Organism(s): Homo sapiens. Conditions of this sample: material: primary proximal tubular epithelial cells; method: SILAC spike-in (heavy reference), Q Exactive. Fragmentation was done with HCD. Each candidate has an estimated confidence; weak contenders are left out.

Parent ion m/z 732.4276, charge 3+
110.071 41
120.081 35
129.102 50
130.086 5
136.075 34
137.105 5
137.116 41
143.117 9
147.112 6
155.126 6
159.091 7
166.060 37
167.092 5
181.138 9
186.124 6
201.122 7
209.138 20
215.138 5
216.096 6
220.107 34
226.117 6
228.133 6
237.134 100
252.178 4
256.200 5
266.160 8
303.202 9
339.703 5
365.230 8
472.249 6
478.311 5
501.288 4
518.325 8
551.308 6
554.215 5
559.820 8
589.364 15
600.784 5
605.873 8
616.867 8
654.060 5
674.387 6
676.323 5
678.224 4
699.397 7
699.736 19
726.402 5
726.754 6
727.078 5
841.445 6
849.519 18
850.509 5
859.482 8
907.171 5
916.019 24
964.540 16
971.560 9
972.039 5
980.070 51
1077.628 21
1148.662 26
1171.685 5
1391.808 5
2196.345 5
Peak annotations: 147.112 = y1 +K; 303.202 = y3 +GV; 518.325 = y5 +SK; 589.364 = y6 +A; 849.519 = y8 +FI; 964.540 = y9 +D; 1077.628 = y10 +L; 1148.662 = y11 +A; 859.482 = y16 2+; 916.019 = y17 2+ +I; 980.070 = y18 2+ +K; 699.397 = y19 3+ +H; 237.134 = b2 +VH; 365.230 = b3 +K; 478.311 = b4 +I; 559.820 = b10 2+; 129.102 = y1-H2O; 130.086 = y1-NH3; 971.560 = y18-NH3 2+; 551.308 = b10-NH3 2+; 209.138 = a2; 726.754 = prec-NH3 3+; 186.124 = KG internal; 228.133 = IN internal; 266.160 = HK internal; 110.071 = imm. H; 120.081 = imm. F
Peptide candidates:
* VHKINNVNKALDFIASKGVK 0.99
Modifications: none
Precursor mass error: +1.1 ppm
Bond coverage: 12 of 19
Source protein: Alpha-actinin-4 (ACTN4, O43707)
Location: 106-125
Taxon: Homo sapiens
Neutral mass: 2194.261 Da
Order taken from the database: N5-K9, F13-I14, S16-K17, G18-V19